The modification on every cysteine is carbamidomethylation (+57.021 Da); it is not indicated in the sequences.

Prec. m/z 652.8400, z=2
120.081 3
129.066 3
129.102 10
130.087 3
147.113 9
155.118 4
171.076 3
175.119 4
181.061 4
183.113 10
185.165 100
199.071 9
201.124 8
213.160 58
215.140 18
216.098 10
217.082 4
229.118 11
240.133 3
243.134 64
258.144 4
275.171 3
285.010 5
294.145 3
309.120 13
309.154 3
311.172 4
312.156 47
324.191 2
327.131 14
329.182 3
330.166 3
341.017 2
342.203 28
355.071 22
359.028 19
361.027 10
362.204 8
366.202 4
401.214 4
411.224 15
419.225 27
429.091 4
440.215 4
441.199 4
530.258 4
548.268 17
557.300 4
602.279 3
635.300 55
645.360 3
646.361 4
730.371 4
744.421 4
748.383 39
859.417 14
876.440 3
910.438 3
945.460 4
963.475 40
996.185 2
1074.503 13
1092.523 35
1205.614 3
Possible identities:
- VLESQLSEGSQK: 99%
Elemental formula: C54H93N15O22; Matched intensity: 81%; Cleavages seen: 11 of 11; Taxon: Homo sapiens; Residues whose order the peaks leave open: none
Ions assigned:
* 129.102 = y1-H2O
* 130.087 = y1-NH3
* 147.113 = y1
* 183.113 = internal-LS-H2O
* 185.165 = a2
* 199.071 = internal-ES-H2O
* 201.124 = internal-LS
* 213.160 = b2
* 215.140 = internal-LE-CO
* 216.098 = internal-SQ
* 217.082 = internal-ES
* 243.134 = internal-LE
* 258.144 = y2-NH3
* 275.171 = y2
* 311.172 = internal-SQL-H2O
* 312.156 = internal-LES-H2O
* 324.191 = b3-H2O
* 329.182 = internal-SQL
* 330.166 = internal-LES
* 342.203 = b3
* 362.204 = y3
* 401.214 = y4-H2O
* 411.224 = b4-H2O
* 419.225 = y4
* 530.258 = y5-H2O
* 548.268 = y5
* 635.300 = y6
* 730.371 = y7-H2O
* 748.383 = y7
* 859.417 = y8-NH3
* 876.440 = y8
* 945.460 = y9-H2O
* 963.475 = y9
* 1074.503 = y10-H2O
* 1092.523 = y10
* 1205.614 = y11

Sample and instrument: The sample was prepared from Homo sapiens. MS2 fragmentation method: HCD.